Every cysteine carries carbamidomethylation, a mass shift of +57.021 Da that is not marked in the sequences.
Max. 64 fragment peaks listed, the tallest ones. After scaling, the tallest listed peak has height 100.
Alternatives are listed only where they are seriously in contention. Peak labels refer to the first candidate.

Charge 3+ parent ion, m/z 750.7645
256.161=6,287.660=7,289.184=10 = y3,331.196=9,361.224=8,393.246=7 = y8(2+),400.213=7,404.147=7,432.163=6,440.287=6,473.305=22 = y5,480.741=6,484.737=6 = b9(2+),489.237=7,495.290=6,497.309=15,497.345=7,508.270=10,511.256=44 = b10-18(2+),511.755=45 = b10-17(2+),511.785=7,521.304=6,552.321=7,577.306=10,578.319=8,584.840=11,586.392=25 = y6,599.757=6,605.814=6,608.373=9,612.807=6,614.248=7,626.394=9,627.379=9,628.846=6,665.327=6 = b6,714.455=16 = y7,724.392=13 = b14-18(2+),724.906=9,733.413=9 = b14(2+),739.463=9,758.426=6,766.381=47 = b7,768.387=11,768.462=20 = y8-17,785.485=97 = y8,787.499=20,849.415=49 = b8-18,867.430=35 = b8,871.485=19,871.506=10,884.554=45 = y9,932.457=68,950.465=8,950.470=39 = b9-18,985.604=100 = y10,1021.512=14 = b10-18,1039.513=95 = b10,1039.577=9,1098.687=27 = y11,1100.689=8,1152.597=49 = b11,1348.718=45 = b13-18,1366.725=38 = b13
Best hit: HQLQTGTTTAILTVAQIIAAAK - 0.99
Modified residues: none
Calculated monoisotopic mass: 2249.2743 Da
Mass error: -1.2 ppm
Backbone bonds with an ion: 13 of 21
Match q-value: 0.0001
Protein match: Complement C3-like (LOC115157304, A0A673WXD8)
Position in protein: 284-305
Observed mass: 2249.272 Da
Stretches of unproven order: H1-G6, I18-A19, A20-K22

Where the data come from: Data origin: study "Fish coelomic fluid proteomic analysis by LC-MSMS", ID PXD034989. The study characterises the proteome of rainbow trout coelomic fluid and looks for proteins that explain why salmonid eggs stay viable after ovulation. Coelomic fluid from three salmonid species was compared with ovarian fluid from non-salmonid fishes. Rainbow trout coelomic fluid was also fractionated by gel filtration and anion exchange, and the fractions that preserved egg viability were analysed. Digestion of the proteins employed trypsin. Instrument used: timsTOF Pro.